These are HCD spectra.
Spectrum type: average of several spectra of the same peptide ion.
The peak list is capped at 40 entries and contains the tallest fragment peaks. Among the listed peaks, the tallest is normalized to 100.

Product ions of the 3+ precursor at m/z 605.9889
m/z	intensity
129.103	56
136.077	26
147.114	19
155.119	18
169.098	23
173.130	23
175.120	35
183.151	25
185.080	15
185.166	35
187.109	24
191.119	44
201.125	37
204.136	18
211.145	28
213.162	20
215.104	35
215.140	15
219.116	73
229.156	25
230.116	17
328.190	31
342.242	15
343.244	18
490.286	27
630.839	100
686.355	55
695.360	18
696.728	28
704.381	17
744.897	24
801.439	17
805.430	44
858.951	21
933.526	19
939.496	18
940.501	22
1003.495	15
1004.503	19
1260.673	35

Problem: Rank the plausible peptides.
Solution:
- VDIVEPTEKTVDALMR [0.99]

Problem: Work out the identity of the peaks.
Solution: 630.839 y11++, 805.430 y7+, 201.125 internal-TV, 185.166 internal-IV-CO, 175.120 y1+, 215.104 b2+, 1260.673 y11+, 328.190 b3+, 490.286 y4+, 187.109 a2+, 744.897 y13++, 173.130 internal-TV-CO, 858.951 y15++, 213.162 internal-IV, 933.526 y8+, 695.360 y12++, 801.439 y14++, 704.381 y6+

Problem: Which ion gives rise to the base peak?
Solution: That's y11++ at m/z 630.839, in other words the last 11 residues (PTEKTVDALMR), charge 2+.